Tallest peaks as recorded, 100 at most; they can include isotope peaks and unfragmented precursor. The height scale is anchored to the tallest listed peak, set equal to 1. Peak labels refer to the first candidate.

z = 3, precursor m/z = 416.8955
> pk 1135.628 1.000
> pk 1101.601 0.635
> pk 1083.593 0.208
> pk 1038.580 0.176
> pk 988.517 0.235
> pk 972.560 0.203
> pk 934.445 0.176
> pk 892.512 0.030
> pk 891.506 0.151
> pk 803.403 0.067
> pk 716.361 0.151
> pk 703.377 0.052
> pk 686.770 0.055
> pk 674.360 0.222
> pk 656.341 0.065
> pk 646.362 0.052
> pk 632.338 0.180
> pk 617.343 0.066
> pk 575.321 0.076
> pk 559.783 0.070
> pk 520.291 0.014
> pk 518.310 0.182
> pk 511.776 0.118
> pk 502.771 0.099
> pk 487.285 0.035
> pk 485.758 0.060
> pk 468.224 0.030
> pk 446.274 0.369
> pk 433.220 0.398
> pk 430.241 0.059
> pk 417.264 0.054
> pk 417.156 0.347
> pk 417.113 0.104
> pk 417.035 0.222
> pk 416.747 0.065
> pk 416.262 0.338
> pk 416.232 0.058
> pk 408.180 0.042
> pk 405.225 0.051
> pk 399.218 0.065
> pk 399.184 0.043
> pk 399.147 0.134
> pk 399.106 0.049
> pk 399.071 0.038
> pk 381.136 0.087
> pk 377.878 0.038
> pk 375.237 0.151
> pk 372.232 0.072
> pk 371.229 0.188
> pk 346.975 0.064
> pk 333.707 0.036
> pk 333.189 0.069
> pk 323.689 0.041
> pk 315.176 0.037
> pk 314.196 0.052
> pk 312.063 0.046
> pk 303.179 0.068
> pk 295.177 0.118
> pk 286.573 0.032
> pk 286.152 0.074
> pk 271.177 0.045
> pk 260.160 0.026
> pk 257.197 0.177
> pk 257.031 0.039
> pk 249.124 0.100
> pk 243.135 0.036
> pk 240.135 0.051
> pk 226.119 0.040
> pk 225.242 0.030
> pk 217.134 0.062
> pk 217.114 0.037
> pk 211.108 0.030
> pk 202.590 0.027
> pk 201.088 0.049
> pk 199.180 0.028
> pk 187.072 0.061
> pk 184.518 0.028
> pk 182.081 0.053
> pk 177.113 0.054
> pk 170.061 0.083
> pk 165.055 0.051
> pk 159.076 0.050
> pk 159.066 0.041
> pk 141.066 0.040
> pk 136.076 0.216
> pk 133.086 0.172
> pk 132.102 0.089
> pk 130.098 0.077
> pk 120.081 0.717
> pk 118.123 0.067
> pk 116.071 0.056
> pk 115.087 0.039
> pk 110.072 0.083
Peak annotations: imm. F at 120.081; y(1) at 132.102; b(3)^2+ at 217.114; a(2) at 249.124; y(2)-17 at 271.177; internal ASR at 315.176; y(3) at 375.237; a(3) at 405.225; b(3) at 433.220; y(4) at 446.274; y(5) at 575.321; b(5) at 617.343; y(6) at 632.338; b(6) at 674.360; y(7) at 703.377; b(7) at 803.403; y(9) at 972.560; y(10)-18 at 1083.593; y(10) at 1101.601
Sequence: FERIAGEASRL, very high, 99%
Mods: none; Elemental formula: C54H89N17O17; Theoretical neutral mass: 1247.6622 Da; Error: +1.9 ppm; Matched intensity: 34%; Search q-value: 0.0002; Observed mass: 1247.665 Da; Residues whose order the peaks leave open: S9-R10

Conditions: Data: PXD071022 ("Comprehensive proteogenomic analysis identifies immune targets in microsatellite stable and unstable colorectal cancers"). The sample under study is from Homo sapiens. Recorded for this sample: material: primary tumor tissue (large intestine); clinical group: colorectal adenocarcinoma; extract: HLA class I peptides (W6/32 immunoprecipitation). Protease treatment was omitted before the peptides were measured. Instrument of acquisition: Orbitrap Ascend.